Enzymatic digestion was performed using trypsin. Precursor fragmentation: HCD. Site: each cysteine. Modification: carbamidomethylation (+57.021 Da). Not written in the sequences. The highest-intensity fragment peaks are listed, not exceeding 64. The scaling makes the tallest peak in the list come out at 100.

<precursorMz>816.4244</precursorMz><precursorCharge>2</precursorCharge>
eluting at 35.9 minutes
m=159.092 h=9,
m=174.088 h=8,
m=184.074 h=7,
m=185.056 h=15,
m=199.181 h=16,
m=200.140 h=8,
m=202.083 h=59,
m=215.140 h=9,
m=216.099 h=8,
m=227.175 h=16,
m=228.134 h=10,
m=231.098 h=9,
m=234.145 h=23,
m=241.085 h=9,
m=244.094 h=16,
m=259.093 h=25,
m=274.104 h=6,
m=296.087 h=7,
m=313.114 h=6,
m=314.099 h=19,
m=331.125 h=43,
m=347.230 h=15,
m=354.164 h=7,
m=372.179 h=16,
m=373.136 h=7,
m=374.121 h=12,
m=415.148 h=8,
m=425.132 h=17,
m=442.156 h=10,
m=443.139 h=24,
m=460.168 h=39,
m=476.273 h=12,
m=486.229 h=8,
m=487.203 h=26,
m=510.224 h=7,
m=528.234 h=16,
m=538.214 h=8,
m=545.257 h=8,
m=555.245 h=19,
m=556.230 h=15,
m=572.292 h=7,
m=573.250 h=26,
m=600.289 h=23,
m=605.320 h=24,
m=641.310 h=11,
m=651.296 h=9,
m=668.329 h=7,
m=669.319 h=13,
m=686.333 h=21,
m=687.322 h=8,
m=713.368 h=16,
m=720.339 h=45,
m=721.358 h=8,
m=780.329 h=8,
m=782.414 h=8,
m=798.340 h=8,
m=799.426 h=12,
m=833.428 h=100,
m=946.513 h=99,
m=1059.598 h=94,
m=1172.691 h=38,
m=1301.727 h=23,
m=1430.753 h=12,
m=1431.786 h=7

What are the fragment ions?
234.145 [y2] | 347.230 [y3] | 476.273 [y4] | 605.320 [y5] | 720.339 [y6] | 833.428 [y7] | 946.513 [y8] | 1059.598 [y9] | 1172.691 [y10] | 1301.727 [y11] | 1430.753 [y12] | 202.083 [b2] | 331.125 [b3] | 460.168 [b4] | 573.250 [b5] | 686.333 [b6] | 799.426 [b7] | 184.074 [b2-H2O] | 185.056 [b2-NH3] | 313.114 [b3-H2O] | 314.099 [b3-NH3] | 442.156 [b4-H2O] | 443.139 [b4-NH3] | 555.245 [b5-H2O] | 556.230 [b5-NH3] | 668.329 [b6-H2O] | 669.319 [b6-NH3] | 174.088 [a2] | 545.257 [a5] | 199.181 [internal LL-CO] | 216.099 [internal NE-CO] | 227.175 [internal LL] | 231.098 [internal EE-CO] | 241.085 [internal EE-H2O] | 244.094 [internal NE] | 259.093 [internal EE] | 354.164 [internal EEL-H2O] | 372.179 [internal EEL] | 373.136 [internal NEE] | 374.121 [internal DEE] | 487.203 [internal IDEE]

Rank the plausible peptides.
SNEELLIIDEELSK (firm, 99%)

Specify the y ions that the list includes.
y2, y3, y4, y5, y6, y7, y8, y9, y10, y11 and y12.